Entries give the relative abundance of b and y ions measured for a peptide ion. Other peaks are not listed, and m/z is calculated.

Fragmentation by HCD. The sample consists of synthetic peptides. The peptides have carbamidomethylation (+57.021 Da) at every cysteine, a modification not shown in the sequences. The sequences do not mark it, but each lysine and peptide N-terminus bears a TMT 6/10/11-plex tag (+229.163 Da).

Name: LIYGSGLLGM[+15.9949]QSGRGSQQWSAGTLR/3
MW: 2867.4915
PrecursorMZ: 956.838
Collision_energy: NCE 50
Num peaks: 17
175.119 619 y1
288.203 80 y2
343.254 999 b1
446.272 70 y4
456.338 430 b2
517.309 90 y5
604.341 100 y6
619.402 150 b3
676.423 130 b4
763.455 120 b5
790.421 90 y7
820.477 310 b6
918.479 40 y8
933.561 120 b7
1046.538 40 y9
1133.570 20 y10
1190.591 40 y11

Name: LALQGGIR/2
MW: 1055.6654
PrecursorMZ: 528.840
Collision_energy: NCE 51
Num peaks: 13
175.119 989 y1
288.203 50 y2
343.254 999 b1
345.224 70 y3
402.246 100 y4
414.291 809 b2
527.375 330 b3
530.305 40 y5
643.389 40 y6
655.434 80 b4
712.456 130 b5
714.426 100 y7
769.477 60 b6

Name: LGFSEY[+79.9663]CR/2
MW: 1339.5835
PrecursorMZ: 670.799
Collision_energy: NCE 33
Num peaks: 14
175.119 759 y1
335.150 100 y2
343.254 999 b1
400.276 410 b2
547.344 509 b3
578.179 529 y3
634.376 350 b4
707.222 110 y4
763.419 879 b5
794.254 350 y5
941.322 190 y6
998.344 929 y7
1006.448 410 b6
1166.479 370 b7

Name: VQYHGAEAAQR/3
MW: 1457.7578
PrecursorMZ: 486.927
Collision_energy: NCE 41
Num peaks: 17
175.119 360 y1
303.178 30 y2
329.239 430 b1
374.215 50 y3
379.213 130 b4++
407.724 130 b5++
420.210 30 y8++
443.243 40 b6++
445.252 230 y4
457.297 999 b2
507.764 90 b7++
574.294 120 y5
620.361 380 b3
645.331 110 y6
702.353 509 y7
839.412 50 y8
1002.475 30 y9

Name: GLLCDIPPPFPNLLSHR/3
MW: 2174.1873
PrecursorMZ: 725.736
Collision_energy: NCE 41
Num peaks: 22
175.119 90 y1
287.192 60 b1
312.178 20 y2
399.210 40 y3
400.276 250 b2
418.741 70 y7++
492.275 20 y8++
512.294 40 y4
513.360 200 b3
540.801 30 y9++
589.327 200 y10++
625.378 30 y5
637.854 10 y11++
673.390 80 b4
739.421 40 y6
788.417 999 b5
836.474 230 y7
901.501 90 b6
983.542 50 y8
1080.595 160 y9
1177.648 120 y10
1274.700 40 y11

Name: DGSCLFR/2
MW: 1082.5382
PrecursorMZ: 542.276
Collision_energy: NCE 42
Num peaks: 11
175.119 859 y1
322.187 999 y2
345.197 490 b1
402.219 60 b2
435.271 60 y3
489.251 230 b3
595.302 30 y4
649.281 579 b4
682.334 30 y5
739.356 509 y6
762.365 250 b5

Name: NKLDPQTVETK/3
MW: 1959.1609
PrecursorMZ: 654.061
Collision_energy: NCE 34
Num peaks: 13
351.239 20 b2++
376.276 30 y1
407.781 20 b3++
465.295 999 b4++
477.323 50 y2
516.300 10 y7++
577.850 40 b6++
606.366 60 y3
628.374 20 b7++
705.434 20 y4
806.482 20 y5
929.582 20 b4
1031.593 100 y7

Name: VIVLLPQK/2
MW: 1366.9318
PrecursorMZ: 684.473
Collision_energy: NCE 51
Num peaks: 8
329.239 999 b1
376.276 310 y1
442.323 839 b2
504.334 100 y2
541.391 549 b3
601.387 300 y3
654.475 140 b4
714.471 30 y4